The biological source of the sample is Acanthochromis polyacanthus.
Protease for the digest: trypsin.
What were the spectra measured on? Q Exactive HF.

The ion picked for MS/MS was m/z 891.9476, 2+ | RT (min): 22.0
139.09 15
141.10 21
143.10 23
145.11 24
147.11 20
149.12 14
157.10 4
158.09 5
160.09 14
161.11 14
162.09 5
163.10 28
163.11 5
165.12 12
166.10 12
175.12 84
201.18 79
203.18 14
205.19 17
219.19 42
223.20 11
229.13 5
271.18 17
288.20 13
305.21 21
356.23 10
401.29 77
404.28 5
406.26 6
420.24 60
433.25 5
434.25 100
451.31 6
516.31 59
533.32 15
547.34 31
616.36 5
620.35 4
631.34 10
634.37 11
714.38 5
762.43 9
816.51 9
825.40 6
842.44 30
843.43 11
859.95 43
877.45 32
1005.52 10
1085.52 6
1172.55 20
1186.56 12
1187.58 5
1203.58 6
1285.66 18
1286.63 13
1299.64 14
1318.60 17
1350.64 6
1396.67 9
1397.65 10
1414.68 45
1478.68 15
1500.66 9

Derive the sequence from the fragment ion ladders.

Since the precursor at m/z 891.9476 has charge 2+, its neutral mass is 1781.881 Da.

y series (read from the C-terminus; start 19.018, water plus a proton):
y1 175.12: +156.10 = R
y2 288.20: +113.08 = L/I
y3 401.29: +113.09 = L/I
y4 516.31: +115.02 = D
y5 631.34: +115.03 = D
The last y ion falls 1151.55 short of MH+, which corresponds to a gap, not read here

b-ion series, N-terminus onward, starting at 1.007 (a proton):
b1 434.25: +433.24 = E with the terminal +304.21
b2 547.34: +113.09 = L/I
b3 634.37: +87.03 = S
b4 762.43: +128.06 = Q
b5 877.45: +115.02 = D
b6 1005.52: +128.07 = Q

From b 1005.52, y 631.34 and the neutral mass: 147.04 = M(+15.99)

Answer: the peptide is [iTRAQ8plex]-ELSQDQM[Oxidation]DDILR, with calculated mass 1781.877 Da. The masses do not tell L from I, so that choice is not read from the ladders.

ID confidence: 99%
Identified fragments:
| m/z | ion |
|---|---|
| 158.09 | y1-NH3 |
| 175.12 | y1 |
| 271.18 | y2-NH3 |
| 288.20 | y2 |
| 401.29 | y3 |
| 406.26 | a1 |
| 434.25 | b1 |
| 516.31 | y4 |
| 547.34 | b2 |
| 616.36 | b3-H2O |
| 631.34 | y5 |
| 634.37 | b3 |
| 714.38 | y6-CH4SO |
| 762.43 | b4 |
| 842.44 | y7-CH4SO |
| 859.95 | parent-CH4SO(2+) |
| 877.45 | b5 |
| 1005.52 | b6 |
| 1085.52 | y9-CH4SO |
| 1172.55 | y10-CH4SO |
| 1203.58 | b8-CH4SO |
| 1318.60 | b9-CH4SO |